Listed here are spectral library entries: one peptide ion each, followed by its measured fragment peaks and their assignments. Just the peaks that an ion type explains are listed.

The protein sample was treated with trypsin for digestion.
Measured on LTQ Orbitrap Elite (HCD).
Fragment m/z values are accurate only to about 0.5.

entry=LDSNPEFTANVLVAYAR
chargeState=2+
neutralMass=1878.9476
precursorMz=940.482
peak_mz;int %;annotation
175.2;22;y1
229.1;43;b2
246.1;12;y2
316.2;17;b3
409.1;12;y3
480.3;35;y4
579.4;33;y5
692.5;45;y6
693.4;19;y6 M+1
726.1;47;y13²⁺
785.4;14;b7-H2O
786.5;26;b7-NH3
791.5;25;y7
905.6;39;y8
957.5;13;b9-H2O
976.6;55;y9
977.6;28;y9 M+1
1077.7;92;y10
1078.8;70;y10 M+1
1224.8;63;y11
1225.8;46;y11 M+1
1353.8;32;y12
1450.9;100;y13
1451.8;85;y13 M+1
Assignment confidence: 99%

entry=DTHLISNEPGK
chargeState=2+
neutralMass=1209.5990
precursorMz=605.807
peak_mz;int %;annotation
110.2;10;imm H
147.2;12;y1
189.2;5;a2
204.1;7;y2
283.2;6;y3-H2O
301.2;74;y3
316.2;5;y6²⁺
336.2;19;b3-H2O
354.1;56;b3
355.1;5;b3 M+1
439.2;10;a4
467.2;42;b4
468.1;6;b4 M+1
498.0;100;y9²⁺
544.3;13;y5
548.4;50;y10²⁺
562.2;7;b5-H2O
580.3;16;b5
581.4;6;b5 M+1
597.1;38;p-H2O²⁺
631.4;37;y6
632.4;14;y6 M+1
667.5;9;b6
744.4;67;y7
745.4;18;y7 M+1
763.4;5;b7-H2O
857.5;41;y8
858.5;15;y8 M+1
910.5;21;b8
911.5;8;b8 M+1
994.5;10;y9
Assignment confidence: 99%

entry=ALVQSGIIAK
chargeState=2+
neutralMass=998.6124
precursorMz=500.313
peak_mz;int %;annotation
129.1;16;y1-H2O
147.1;11;y1
157.1;100;a2
185.2;97;b2
218.1;19;y2
284.2;11;b3
331.3;18;y3
408.4;26;y8²⁺
412.2;6;b4
444.3;7;y4
482.3;21;b5-NH3
483.2;5;b5-NH3 M+1
570.3;6;y6-H2O
588.4;79;y6
589.4;24;y6 M+1
699.4;43;y7-NH3
700.4;11;y7-NH3 M+1
716.5;74;y7
717.5;26;y7 M+1
815.5;73;y8
816.5;33;y8 M+1
Assignment confidence: 99%

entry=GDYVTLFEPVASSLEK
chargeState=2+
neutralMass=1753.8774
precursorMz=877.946
peak_mz;int %;annotation
147.1;15;y1
336.1;73;b3
476.2;16;y4
536.3;31;b5
563.3;24;y5
631.3;34;b6-H2O
634.4;28;y6
635.3;15;y6 M+1
649.4;16;b6
796.4;16;b7
830.5;100;y8
831.5;51;y8 M+1
941.5;23;y9-H2O
959.6;60;y9
960.6;31;y9 M+1
1106.6;92;y10
1107.6;61;y10 M+1
1219.7;36;y11
1220.7;19;y11 M+1
1320.8;61;y12
1321.8;44;y12 M+1
Assignment confidence: 99%

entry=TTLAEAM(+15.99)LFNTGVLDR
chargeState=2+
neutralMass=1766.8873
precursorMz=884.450
peak_mz;int %;annotation
175.1;50;y1 or a2
185.0;30;b2-H2O
298.1;47;b3-H2O
403.2;33;y3
559.4;46;y5
569.3;32;b6-H2O
626.9;35;y11²⁺
660.4;52;y6
716.3;29;b7-H2O
717.9;26;y13-H2O²⁺
774.5;50;y7
775.3;28;y7 M+1
847.4;26;b8
921.6;100;y8
1034.6;69;y9
1035.5;32;y9 M+1
1252.7;49;y11
1253.8;32;y11 M+1
1381.7;40;y12
Assignment confidence: 99%